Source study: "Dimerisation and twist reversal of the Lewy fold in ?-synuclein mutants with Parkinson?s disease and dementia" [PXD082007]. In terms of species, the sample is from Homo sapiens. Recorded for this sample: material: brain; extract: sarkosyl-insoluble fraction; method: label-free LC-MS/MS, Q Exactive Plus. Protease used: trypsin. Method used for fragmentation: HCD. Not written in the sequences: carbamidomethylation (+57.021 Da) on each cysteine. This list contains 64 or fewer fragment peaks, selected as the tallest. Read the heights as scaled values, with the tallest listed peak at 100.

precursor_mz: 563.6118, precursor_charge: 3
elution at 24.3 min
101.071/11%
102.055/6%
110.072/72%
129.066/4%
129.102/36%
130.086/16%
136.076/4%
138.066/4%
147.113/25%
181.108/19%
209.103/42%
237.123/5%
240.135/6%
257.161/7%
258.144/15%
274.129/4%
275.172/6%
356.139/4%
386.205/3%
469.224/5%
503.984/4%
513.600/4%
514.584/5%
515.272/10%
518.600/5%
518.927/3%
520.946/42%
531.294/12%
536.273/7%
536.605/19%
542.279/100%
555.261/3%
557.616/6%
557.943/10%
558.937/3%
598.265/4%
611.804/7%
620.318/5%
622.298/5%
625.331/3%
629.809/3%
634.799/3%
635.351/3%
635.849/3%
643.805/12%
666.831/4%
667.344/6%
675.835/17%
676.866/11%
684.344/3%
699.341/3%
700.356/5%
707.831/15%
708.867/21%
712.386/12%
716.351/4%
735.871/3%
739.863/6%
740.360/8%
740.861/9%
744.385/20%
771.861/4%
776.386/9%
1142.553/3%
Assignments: 147.113: y1 +K, 275.172: y2 +Q, 667.344: y11^2, 740.861: y12^2 +M[Oxidation], 776.386: y13^2 +A, 209.103: b2 +HA, 356.139: b3 +M[Oxidation], 469.224: b4 +L, 598.265: b5 +E, 643.805: b11^2, 707.831: b12^2 +Q, 771.861: b13^2 +Q, 129.102: y1-H2O, 130.086: y1-NH3, 257.161: y2-H2O, 258.144: y2-NH3, 386.205: y3-NH3, 635.351: y11-CH4SO^2, 708.867: y12-CH4SO^2, 744.385: y13-CH4SO^2, 634.799: b11-H2O^2, 181.108: a2, 542.279: prec-CH4SO^3, 101.071: Q immonium, 102.055: E immonium, 110.072: H immonium, 635.849: y11-CH4SO^2 13C
Sequence: HAM[Oxidation]LEM[Oxidation]NARSLQQK
ID confidence: 0.99
Calculated mass: 1687.8134 Da; Precursor error: +0.1 ppm; Matched intensity: 64%; Protein: Citron Rho-interacting kinase (CIT, O14578); Protein positions: 1128-1141; Precursor neutral mass: 1687.814 Da